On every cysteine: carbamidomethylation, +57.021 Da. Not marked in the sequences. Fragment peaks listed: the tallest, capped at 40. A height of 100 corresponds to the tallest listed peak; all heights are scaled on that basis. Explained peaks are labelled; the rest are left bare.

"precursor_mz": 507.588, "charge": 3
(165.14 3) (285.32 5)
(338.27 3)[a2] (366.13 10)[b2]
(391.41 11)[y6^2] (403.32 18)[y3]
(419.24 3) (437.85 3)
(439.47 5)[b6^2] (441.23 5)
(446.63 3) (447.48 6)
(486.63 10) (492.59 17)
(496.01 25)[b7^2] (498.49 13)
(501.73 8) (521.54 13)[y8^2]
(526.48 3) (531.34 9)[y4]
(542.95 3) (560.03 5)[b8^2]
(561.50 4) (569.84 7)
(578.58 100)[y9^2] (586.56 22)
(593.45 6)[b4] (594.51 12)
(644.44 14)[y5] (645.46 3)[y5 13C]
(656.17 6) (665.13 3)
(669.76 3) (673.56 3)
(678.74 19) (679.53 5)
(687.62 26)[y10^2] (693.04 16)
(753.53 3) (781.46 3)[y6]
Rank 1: FW(diox)NIFHLQPMR
Confidence: about even
Other possibilities: FW(diox)NLFHLQPMR - about even
I/L variants: identical fragment masses.
Neutral mass: 1519.742 Da

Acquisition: The specimen is from Arabidopsis thaliana. Sample details: material: recombinant phototropin2 protein. Proteins were subjected to digestion with trypsin. Instrument: LTQ Orbitrap. Fragment m/z values are accurate only to about 0.5.